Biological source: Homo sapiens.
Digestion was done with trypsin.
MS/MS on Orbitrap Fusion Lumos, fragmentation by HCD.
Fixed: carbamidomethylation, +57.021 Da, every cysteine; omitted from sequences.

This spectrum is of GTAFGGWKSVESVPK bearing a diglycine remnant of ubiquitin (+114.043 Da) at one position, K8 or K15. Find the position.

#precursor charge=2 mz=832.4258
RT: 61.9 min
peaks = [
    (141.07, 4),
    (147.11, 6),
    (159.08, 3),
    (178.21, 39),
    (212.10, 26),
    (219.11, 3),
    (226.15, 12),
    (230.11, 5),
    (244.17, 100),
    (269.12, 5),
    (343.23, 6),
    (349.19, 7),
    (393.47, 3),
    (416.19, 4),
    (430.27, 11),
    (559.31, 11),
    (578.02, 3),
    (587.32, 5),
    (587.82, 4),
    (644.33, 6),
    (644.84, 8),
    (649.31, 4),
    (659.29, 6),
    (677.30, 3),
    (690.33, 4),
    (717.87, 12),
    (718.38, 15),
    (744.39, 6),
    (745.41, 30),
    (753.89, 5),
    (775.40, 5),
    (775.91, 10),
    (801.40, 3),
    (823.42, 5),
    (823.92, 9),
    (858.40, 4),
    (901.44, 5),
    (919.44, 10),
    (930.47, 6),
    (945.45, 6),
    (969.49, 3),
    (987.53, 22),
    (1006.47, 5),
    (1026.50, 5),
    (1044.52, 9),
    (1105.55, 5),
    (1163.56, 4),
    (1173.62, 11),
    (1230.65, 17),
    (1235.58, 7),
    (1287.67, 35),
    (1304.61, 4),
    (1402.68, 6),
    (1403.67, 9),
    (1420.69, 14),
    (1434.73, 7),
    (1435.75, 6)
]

Looking at y2 at 244.17, y7 at 745.41 and b13 at 1420.69, the match is with K8, not with K15. K8 bears the modification, and the peptide is GTAFGGWK(gg)SVESVPK.

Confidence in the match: high, 99%
Fragment assignments: 147.11 (y1), 244.17 (y2), 343.23 (y3), 430.27 (y4), 559.31 (y5), 745.41 (y7), 987.53 (y8), 1173.62 (y9), 587.32 (y9++), 1230.65 (y10), 1287.67 (y11), 644.33 (y11++), 1434.73 (y12), 717.87 (y12++), 159.08 (b2), 230.11 (b3), 677.30 (b7), 919.44 (b8), 1006.47 (b9), 1105.55 (b10), 1420.69 (b13), 226.15 (y2-H2O), 744.39 (y13-H2O++), 141.07 (b2-H2O), 212.10 (b3-H2O), 416.19 (b5-H2O), 659.29 (b7-H2O), 901.44 (b8-H2O), 1304.61 (b12-NH3), 1402.68 (b13-H2O), 1403.67 (b13-NH3), 649.31 (a7), 823.42 (prec-H2O++), 823.92 (prec-NH3++), 219.11 (internal-AF), 718.38 (y12++ isotope)